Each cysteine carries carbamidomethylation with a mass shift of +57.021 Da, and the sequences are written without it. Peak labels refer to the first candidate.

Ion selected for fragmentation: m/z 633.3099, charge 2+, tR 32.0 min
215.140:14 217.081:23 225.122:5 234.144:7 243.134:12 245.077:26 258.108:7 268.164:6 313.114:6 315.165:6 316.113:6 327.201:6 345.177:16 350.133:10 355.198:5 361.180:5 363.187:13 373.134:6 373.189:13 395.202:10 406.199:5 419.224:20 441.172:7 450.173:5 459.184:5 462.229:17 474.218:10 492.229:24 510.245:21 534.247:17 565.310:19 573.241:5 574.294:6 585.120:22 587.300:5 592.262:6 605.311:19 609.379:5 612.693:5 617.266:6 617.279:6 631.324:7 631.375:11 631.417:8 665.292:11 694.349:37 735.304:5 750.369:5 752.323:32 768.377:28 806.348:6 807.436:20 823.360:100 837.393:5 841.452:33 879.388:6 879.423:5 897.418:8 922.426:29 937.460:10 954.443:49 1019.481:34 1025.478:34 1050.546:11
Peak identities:
395.20	y3 +YGR
565.31	y5 +GI
694.35	y6 +E
807.44	y7 +I
217.08	b2 +ES
459.18	b4 +NQ
313.11	b3-H2O
441.17	b4-H2O
Leading candidate: ESNQIEGIYGR (90%)
Chemical formula: C53H84N16O20; Theoretical neutral mass: 1264.6048 Da; From protein: Structural maintenance of chromosomes protein (AXX17_At5g47190, A0A178ULI7); Position in protein: 550-560; Order taken from the database: E1-S2, N3-Q4, G7-I8, Y9-R11

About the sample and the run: The sample was prepared from Arabidopsis thaliana. Conditions of this sample: extract: IgG bead affinity purification, in-gel tryptic digest. Digestion protease: trypsin. Note that the instrument was maXis.